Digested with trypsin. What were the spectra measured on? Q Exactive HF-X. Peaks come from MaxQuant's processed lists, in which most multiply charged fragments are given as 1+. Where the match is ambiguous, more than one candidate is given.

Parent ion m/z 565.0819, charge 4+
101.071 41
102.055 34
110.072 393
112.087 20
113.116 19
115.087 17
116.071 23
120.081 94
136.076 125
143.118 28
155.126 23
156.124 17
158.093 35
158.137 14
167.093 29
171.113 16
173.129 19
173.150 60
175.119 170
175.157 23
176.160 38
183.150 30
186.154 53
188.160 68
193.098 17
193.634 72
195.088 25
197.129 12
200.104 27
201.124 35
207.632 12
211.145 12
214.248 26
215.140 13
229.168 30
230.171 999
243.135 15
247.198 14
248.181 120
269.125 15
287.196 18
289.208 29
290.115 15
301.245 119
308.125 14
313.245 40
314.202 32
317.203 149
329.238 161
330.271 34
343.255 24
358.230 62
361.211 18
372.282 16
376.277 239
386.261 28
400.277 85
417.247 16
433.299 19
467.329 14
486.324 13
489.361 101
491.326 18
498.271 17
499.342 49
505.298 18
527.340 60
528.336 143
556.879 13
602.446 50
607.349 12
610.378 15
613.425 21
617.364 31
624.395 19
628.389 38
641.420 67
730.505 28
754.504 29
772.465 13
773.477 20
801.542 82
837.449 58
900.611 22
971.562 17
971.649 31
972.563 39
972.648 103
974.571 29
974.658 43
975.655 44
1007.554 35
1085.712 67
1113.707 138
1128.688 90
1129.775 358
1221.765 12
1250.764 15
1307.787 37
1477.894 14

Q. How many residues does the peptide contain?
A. 16 residues.

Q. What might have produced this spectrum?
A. {"[+229.1629]-SPLTQK[+229.1629]HGLGYSLLER": 0.99}

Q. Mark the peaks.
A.
y1+	175.119
y3+	417.247
y5+	617.364
y7+	837.449
y9+	1007.554
b1+	317.203
b3+	527.340
b4+	628.389
b6+	1113.707
b7+	1250.764
b8+	1307.787
b10+	1477.894
y1-NH3+	158.093
b4-H2O+	610.378
a1+	289.208
a2+	386.261
a3+	499.342
a6+	1085.712
GYS-H2O internal	290.115
GYS internal	308.125
Imm-Q	101.071
Imm-E	102.055
Imm-H	110.072
Imm-R-NH3	112.087
Imm-Y	136.076
whole tag	230.171